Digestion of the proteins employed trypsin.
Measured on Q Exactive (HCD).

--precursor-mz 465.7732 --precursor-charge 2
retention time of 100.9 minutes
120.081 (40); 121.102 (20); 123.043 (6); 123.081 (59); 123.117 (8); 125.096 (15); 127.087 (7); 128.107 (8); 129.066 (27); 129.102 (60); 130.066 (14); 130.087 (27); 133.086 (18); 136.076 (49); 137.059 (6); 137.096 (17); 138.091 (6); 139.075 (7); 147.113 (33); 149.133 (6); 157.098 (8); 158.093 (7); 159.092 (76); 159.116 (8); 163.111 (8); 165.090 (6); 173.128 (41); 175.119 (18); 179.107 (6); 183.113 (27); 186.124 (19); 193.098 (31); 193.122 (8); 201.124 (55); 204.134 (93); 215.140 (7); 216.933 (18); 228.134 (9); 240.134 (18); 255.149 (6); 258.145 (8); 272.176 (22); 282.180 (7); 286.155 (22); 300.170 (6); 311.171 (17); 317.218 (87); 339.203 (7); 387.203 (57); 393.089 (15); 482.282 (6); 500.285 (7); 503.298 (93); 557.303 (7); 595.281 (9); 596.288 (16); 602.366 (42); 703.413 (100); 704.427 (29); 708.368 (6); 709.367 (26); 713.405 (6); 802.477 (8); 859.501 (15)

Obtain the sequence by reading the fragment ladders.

Neutral precursor mass: 929.532 Da, from m/z 465.7732 at charge 2+.

From the C-terminus, the y series, with water plus one proton (19.018) as its origin:
y1 147.113: +128.095 = K
y2 204.134: +57.021 = G
y3 317.218: +113.084 = L/I
y4 503.298: +186.080 = W
y5 602.366: +99.068 = V
y6 703.413: +101.047 = T
y7 802.477: +99.064 = V
y8 859.501: +57.024 = G
Taking the last y ion from MH+ leaves 71.04 = A

The b series is read from the N-terminus and starts from a proton (1.007):
b(n) 129.066: +128.059 = possibly Q, or A + G (order not shown)
b(n) 228.134: +99.068 = V

Matched to AGVTVWLGK, 929.533 Da calc. Caveat: nothing in these steps tells L from I.

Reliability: very strong
Fragment annotation:
- 129.066: b2
- 129.102: y1-H2O
- 130.087: y1-NH3
- 147.113: y1
- 157.098: int(GV)
- 159.092: immonium W
- 173.128: int(VT-CO)
- 183.113: int(VT-H2O)
- 186.124: y2-H2O
- 201.124: int(VT)
- 204.134: y2
- 228.134: b3
- 240.134: int(GVT-H2O)
- 258.145: int(GVT)
- 272.176: int(WL-CO)
- 286.155: int(VW)
- 300.170: int(WL)
- 311.171: b4-H2O
- 317.218: y3
- 387.203: int(TVW)
- 500.285: int(TVWL)
- 503.298: y4
- 602.366: y5
- 703.413: y6
- 802.477: y7
- 859.501: y8